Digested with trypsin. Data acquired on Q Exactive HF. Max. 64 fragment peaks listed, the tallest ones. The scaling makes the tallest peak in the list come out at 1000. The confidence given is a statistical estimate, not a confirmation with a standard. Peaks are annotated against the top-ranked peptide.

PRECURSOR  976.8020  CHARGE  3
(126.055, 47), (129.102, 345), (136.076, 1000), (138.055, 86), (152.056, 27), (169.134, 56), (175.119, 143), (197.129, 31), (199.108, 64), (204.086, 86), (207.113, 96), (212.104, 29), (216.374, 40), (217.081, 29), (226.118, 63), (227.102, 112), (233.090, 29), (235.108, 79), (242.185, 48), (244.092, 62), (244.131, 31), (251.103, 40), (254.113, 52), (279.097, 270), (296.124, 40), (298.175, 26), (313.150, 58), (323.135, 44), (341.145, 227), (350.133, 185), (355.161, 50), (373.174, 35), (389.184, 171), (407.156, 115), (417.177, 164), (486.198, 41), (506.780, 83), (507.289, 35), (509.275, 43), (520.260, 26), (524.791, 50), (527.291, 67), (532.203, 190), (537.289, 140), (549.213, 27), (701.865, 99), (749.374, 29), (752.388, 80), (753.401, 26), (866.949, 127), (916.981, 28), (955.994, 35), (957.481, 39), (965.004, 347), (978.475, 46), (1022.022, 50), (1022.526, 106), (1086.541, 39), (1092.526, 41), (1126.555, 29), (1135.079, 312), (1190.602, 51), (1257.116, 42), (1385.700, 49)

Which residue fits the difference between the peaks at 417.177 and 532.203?
A residue mass of 115.027, that of aspartate (D), matches the observed gap of 115.026.

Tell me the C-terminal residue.
It is arginine (R).

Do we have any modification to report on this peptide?
Yes, as follows: cyclisation to pyroglutamate on the N-terminus.

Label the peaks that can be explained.
136.076: Y immonium
965.004: y16++
1135.079: y19++
279.097: int. YD
341.145: int. DQP
532.203: b5
350.133: int. AYD
389.184: a4
417.177: b4
175.119: y1
537.289: y4
866.949: y14++
407.156: int. YDQ
227.102: int. PE
1022.526: y17++ M+1
701.865: y11++
207.113: int. AY-CO
752.388: y12++
235.108: int. AY
199.108: int. TP
226.118: a3
244.092: int. DQ
169.134: int. PV-CO
254.113: b3
1190.602: y20-NH3++
355.161: int. QPE
524.791: y8++
1022.022: y17++
1385.700: y11-NH3
251.103: int. YD-CO
1086.541: y18++
955.994: y16-H2O++
197.129: int. PV
1126.555: y19-NH3++
212.104: int. NP
298.175: int. PVT
520.260: y4-NH3

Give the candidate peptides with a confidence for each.
[Gln->pyro-Glu]-QAAYDQPENPVTQTPQEQRVQPHQR
Certainty: confident, 99%